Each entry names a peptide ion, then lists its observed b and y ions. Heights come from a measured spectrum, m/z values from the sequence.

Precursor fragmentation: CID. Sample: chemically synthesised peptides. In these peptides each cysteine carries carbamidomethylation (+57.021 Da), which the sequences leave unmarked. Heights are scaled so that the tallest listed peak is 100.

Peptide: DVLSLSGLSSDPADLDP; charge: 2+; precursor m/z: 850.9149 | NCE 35
1585.759 (100) (b16)
1585.796 (100) (y16)
916.389 (86) (y9)
785.440 (78) (b8)
1470.732 (65) (b15)
627.298 (59) (y6)
1074.531 (35) (b11)
829.357 (27) (y8)
1173.527 (23) (y12)
742.325 (20) (y7)
872.472 (15) (b9)
1086.495 (13) (y11)
1357.648 (12) (b14)
1242.621 (11) (b13)
1373.643 (9) (y14)
528.303 (8) (b5)
959.504 (7) (b10)
459.209 (6) (y4)
615.335 (6) (b6)
672.356 (5) (b7)
1286.611 (5) (y13)
1171.584 (3) (b12)
1029.474 (3) (y10)
328.187 (3) (b3)
415.219 (2) (b4)
344.182 (2) (y3)
1486.727 (1) (y15)

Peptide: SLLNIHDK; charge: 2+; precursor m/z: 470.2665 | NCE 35
739.410 (100) (y6)
626.326 (53) (y5)
370.208 (38) (y6²⁺)
678.393 (33) (b6)
201.123 (30) (b2)
339.700 (22) (b6²⁺)
399.199 (15) (y3)
512.283 (14) (y4)
262.140 (12) (y2)
793.420 (11) (b7)
426.751 (10) (y7²⁺)
314.207 (7) (b3)
428.250 (5) (b4)
541.334 (4) (b5)
147.113 (3) (y1)
313.666 (1) (y5²⁺)
852.494 (1) (y7)
397.214 (1) (b7²⁺)

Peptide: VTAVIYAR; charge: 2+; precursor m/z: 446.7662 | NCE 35
692.409 (100) (y6)
522.303 (69) (y4)
409.219 (37) (y3)
371.229 (37) (b4)
201.123 (33) (b2)
621.372 (31) (y5)
484.313 (24) (b5)
272.160 (8) (b3)
793.457 (8) (y7)
246.156 (6) (y2)
346.708 (6) (y6²⁺)
647.376 (4) (b6)
397.232 (3) (y7²⁺)
718.413 (3) (b7)
175.119 (3) (y1)
311.190 (1) (y5²⁺)

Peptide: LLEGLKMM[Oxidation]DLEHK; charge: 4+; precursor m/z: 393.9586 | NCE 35
487.248 (100) (y12³⁺)
449.553 (35) (y11³⁺)
263.458 (25) (y6³⁺)
263.653 (25) (y4²⁺)
609.305 (23) (y10²⁺)
227.175 (11) (b2)
406.539 (10) (y10³⁺)
524.252 (9) (y8²⁺)
524.264 (9) (b9²⁺)
413.214 (5) (y3)
413.239 (5) (b4)
526.298 (5) (y4)
526.324 (5) (b5)
673.826 (4) (y11²⁺)
460.204 (3) (y7²⁺)
284.172 (2) (y2)
349.837 (2) (y8³⁺)
387.532 (2) (y9³⁺)
356.218 (2) (b3)
641.325 (2) (y5)
147.113 (1) (y1)
142.589 (1) (y2²⁺)
307.139 (1) (y7³⁺)
580.794 (1) (y9²⁺)
580.806 (1) (b10²⁺)
654.419 (1) (b6)
919.401 (1) (y7)
207.111 (1) (y3²⁺)
645.328 (1) (b11²⁺)
785.459 (1) (b7)
176.104 (1) (y4³⁺)
327.713 (1) (b6²⁺)
214.447 (1) (y5³⁺)
932.494 (1) (b8)
788.361 (1) (y6)
394.684 (1) (y6²⁺)
730.368 (1) (y12²⁺)
1047.496 (1) (y8)
1047.521 (1) (b9)
1160.580 (1) (y9)
1160.605 (1) (b10)

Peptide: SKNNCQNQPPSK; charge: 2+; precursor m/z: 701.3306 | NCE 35
428.250 (100) (y4)
974.411 (58) (b8)
1186.527 (29) (y10)
958.441 (20) (y8)
1072.484 (17) (y9)
657.815 (15) (y11²⁺)
331.198 (15) (y3)
670.352 (9) (y6)
798.410 (9) (y7)
556.309 (8) (y5)
628.278 (7) (b11²⁺)
846.352 (6) (b7)
1255.548 (5) (b11)
1071.464 (4) (b9)
216.134 (4) (b2)
330.177 (3) (b3)
732.309 (3) (b6)
536.235 (2) (b9²⁺)
444.220 (1) (b4)

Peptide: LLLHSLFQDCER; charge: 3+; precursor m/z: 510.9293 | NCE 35
652.806 (100) (y10²⁺)
579.219 (90) (y4)
707.278 (47) (y5)
476.784 (35) (b8²⁺)
709.348 (28) (y11²⁺)
427.677 (27) (y6²⁺)
464.192 (26) (y3)
677.434 (25) (b6)
824.503 (24) (b7)
354.142 (23) (y5²⁺)
412.755 (22) (b7²⁺)
477.318 (22) (b4)
227.175 (17) (b2)
534.298 (16) (b9²⁺)
678.834 (12) (b11²⁺)
596.264 (7) (y9²⁺)
854.346 (7) (y6)
304.162 (7) (y2)
290.113 (6) (y4²⁺)
339.221 (6) (b6²⁺)
614.313 (5) (b10²⁺)
564.350 (5) (b5)
952.561 (4) (b8)
175.119 (3) (y1)
484.219 (3) (y7²⁺)
1054.462 (2) (y8)
527.735 (2) (y8²⁺)
232.600 (2) (y3²⁺)
340.259 (1) (b3)
282.679 (1) (b5²⁺)
1067.588 (1) (b9)
239.163 (1) (b4²⁺)
967.430 (1) (y7)
1227.619 (1) (b10)

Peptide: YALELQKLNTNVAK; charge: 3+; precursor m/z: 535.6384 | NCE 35
685.904 (100) (y12²⁺)
629.362 (29) (y11²⁺)
564.840 (19) (y10²⁺)
721.422 (18) (y13²⁺)
235.108 (13) (b2)
508.298 (7) (y9²⁺)
646.352 (5) (y6)
444.269 (5) (y8²⁺)
477.234 (4) (b4)
729.901 (3) (b13²⁺)
348.192 (3) (b3)
480.282 (2) (b8²⁺)
759.436 (2) (y7)
718.377 (2) (b6)
694.383 (2) (b12²⁺)
590.318 (2) (b5)
846.472 (1) (b7)
423.740 (1) (b7²⁺)
431.261 (1) (y4)
887.531 (1) (y8)
1073.599 (1) (b9)
218.150 (1) (y2)
216.134 (1) (y4²⁺)
317.218 (1) (y3)
959.556 (1) (b8)
159.113 (1) (y3²⁺)
1370.800 (1) (y12)
532.309 (1) (y5)
1288.690 (1) (b11)
537.303 (1) (b9²⁺)

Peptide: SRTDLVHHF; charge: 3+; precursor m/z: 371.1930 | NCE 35
460.215 (100) (b4)
440.204 (95) (y3)
573.299 (90) (b5)
326.682 (52) (y5²⁺)
473.746 (41) (b8²⁺)
539.273 (30) (y4)
270.140 (23) (y4²⁺)
166.086 (22) (y1)
303.145 (22) (y2)
220.606 (12) (y3²⁺)
809.426 (12) (b7)
405.217 (9) (b7²⁺)
244.140 (9) (b2)
672.367 (8) (b6)
287.153 (5) (b5²⁺)
336.687 (5) (b6²⁺)
230.611 (4) (b4²⁺)
384.195 (3) (y6²⁺)
434.719 (3) (y7²⁺)
345.188 (2) (b3)
652.357 (1) (y5)
173.098 (1) (b3²⁺)
767.383 (1) (y6)
868.431 (1) (y7)

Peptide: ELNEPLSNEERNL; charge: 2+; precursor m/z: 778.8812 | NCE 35
1071.543 (100) (y9)
861.406 (37) (y7)
657.818 (24) (y11²⁺)
531.289 (24) (y4)
536.275 (23) (y9²⁺)
714.360 (18) (y12²⁺)
486.219 (17) (b4)
660.331 (16) (y5)
696.356 (14) (b6)
402.246 (13) (y3)
1200.585 (9) (y10)
600.796 (9) (y10²⁺)
1026.474 (8) (b9)
1311.618 (7) (b11)
1155.516 (6) (b10)
357.177 (5) (b3)
583.272 (5) (b5)
974.490 (4) (y8)
656.312 (4) (b11²⁺)
897.431 (4) (b8)
1314.628 (3) (y11)
246.145 (3) (y2)
431.207 (2) (y7²⁺)
243.134 (1) (b2)
1427.713 (1) (y12)
774.374 (1) (y6)
1425.661 (1) (b12)
387.691 (1) (y6²⁺)
783.388 (1) (b7)

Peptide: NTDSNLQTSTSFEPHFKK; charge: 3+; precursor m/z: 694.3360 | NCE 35
656.388 (100) (y5)
718.862 (76) (y12²⁺)
654.833 (61) (y11²⁺)
983.979 (40) (y17²⁺)
785.430 (31) (y6)
604.309 (25) (y10²⁺)
216.098 (18) (b2)
967.948 (14) (b17²⁺)
328.698 (14) (y5²⁺)
903.900 (13) (b16²⁺)
510.269 (13) (y8²⁺)
932.499 (12) (y7)
422.276 (11) (y3)
1019.531 (9) (y8)
559.335 (7) (y4)
532.200 (7) (b5)
331.125 (6) (b3)
466.753 (6) (y7²⁺)
773.342 (5) (b7)
830.366 (5) (b15²⁺)
418.157 (4) (b4)
275.208 (4) (y2)
1120.579 (4) (y9)
393.219 (4) (y6²⁺)
1308.658 (3) (y11)
961.422 (3) (b9)
1425.613 (2) (b13)
1062.470 (2) (b10)
1207.611 (1) (y10)
280.171 (1) (y4²⁺)
1149.502 (1) (b11)
1436.717 (1) (y12)

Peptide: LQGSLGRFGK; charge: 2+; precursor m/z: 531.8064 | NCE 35
821.463 (100) (y8)
475.264 (22) (y9²⁺)
564.325 (22) (y5)
242.150 (20) (b2)
677.409 (13) (y6)
411.235 (11) (y8²⁺)
764.441 (9) (y7)
351.203 (6) (y3)
712.410 (5) (b7)
916.500 (4) (b9)
299.171 (4) (b3)
859.478 (3) (b8)
507.304 (3) (y4)
499.287 (2) (b5)
386.203 (2) (b4)
204.134 (2) (y2)
458.754 (1) (b9²⁺)
949.521 (1) (y9)
339.208 (1) (y6²⁺)
382.724 (1) (y7²⁺)
556.309 (1) (b6)
430.243 (1) (b8²⁺)

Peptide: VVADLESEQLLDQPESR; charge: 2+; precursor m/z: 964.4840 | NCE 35
488.246 (100) (y4)
731.332 (77) (y6)
1440.722 (72) (b13)
616.305 (47) (y5)
844.416 (45) (y7)
1197.636 (43) (b11)
1084.552 (35) (b10)
1312.663 (31) (b12)
1085.559 (30) (y9)
1301.633 (20) (y11)
957.500 (10) (y8)
843.409 (10) (b8)
1214.601 (9) (y10)
1430.676 (8) (y12)
627.335 (6) (b6)
714.367 (5) (b7)
865.416 (4) (y15²⁺)
971.468 (4) (b9)
1666.817 (3) (b15)
498.292 (2) (b5)
1543.760 (2) (y13)
1753.849 (2) (b16)
829.897 (1) (y14²⁺)
385.208 (1) (b4)
391.194 (1) (y3)
772.384 (1) (y13²⁺)
914.950 (1) (y16²⁺)
1658.787 (1) (y14)
1537.774 (1) (b14)
1729.824 (1) (y15)
651.320 (1) (y11²⁺)
607.804 (1) (y10²⁺)
543.283 (1) (y9²⁺)
479.254 (1) (y8²⁺)
270.181 (1) (b3)

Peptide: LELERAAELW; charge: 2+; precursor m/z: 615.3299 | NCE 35
1025.563 (100) (b9)
912.479 (69) (b8)
513.285 (52) (b9²⁺)
318.181 (46) (y2)
205.097 (42) (y1)
783.436 (37) (b7)
987.526 (22) (y8)
243.134 (14) (b2)
447.224 (12) (y3)
641.362 (10) (b5)
456.743 (8) (b8²⁺)
874.442 (8) (y7)
589.298 (7) (y5)
712.399 (7) (b6)
494.267 (6) (y8²⁺)
745.399 (5) (y6)
558.788 (5) (y9²⁺)
485.261 (5) (b4)
518.261 (4) (y4)
356.218 (4) (b3)
392.222 (3) (b7²⁺)
373.203 (1) (y6²⁺)
1116.568 (1) (y9)
321.184 (1) (b5²⁺)

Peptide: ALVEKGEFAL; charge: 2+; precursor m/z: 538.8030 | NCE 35
892.477 (100) (y8)
473.256 (86) (b9²⁺)
446.742 (83) (y8²⁺)
945.504 (74) (b9)
793.409 (59) (y7)
874.467 (49) (b8)
727.398 (31) (b7)
185.128 (27) (b2)
664.366 (19) (y6)
284.197 (18) (b3)
413.239 (17) (b4)
203.139 (16) (y2)
350.207 (15) (y3)
437.737 (12) (b8²⁺)
503.284 (6) (y9²⁺)
598.356 (2) (b6)
541.334 (2) (b5)
479.250 (1) (y4)
1005.562 (1) (y9)
397.208 (1) (y7²⁺)
299.682 (1) (b6²⁺)
271.171 (1) (b5²⁺)